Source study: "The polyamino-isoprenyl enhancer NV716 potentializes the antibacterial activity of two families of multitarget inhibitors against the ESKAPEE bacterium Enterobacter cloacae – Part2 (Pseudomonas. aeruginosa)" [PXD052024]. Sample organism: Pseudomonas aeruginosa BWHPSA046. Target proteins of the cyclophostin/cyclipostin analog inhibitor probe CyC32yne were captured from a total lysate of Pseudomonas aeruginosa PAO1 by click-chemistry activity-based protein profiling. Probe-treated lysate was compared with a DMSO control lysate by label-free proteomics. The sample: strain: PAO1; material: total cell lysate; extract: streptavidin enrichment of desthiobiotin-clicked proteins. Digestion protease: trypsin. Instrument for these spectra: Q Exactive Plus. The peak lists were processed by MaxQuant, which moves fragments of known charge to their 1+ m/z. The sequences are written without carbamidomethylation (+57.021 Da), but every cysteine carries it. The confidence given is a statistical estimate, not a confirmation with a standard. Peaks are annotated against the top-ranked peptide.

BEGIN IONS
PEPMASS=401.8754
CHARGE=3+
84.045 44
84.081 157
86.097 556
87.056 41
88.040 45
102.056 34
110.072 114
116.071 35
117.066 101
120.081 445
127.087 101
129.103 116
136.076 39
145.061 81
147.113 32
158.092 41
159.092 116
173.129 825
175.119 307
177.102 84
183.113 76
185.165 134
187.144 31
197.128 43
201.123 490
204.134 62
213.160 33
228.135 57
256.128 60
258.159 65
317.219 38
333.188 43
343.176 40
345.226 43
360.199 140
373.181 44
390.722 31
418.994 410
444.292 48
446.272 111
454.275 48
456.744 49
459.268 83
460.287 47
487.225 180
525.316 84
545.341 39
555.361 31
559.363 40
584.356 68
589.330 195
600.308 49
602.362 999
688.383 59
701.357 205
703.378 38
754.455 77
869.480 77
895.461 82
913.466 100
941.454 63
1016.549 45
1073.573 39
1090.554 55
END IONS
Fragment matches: no ion series assigned
Possible sequences: no peptide assigned
Measured neutral mass: 1202.604 Da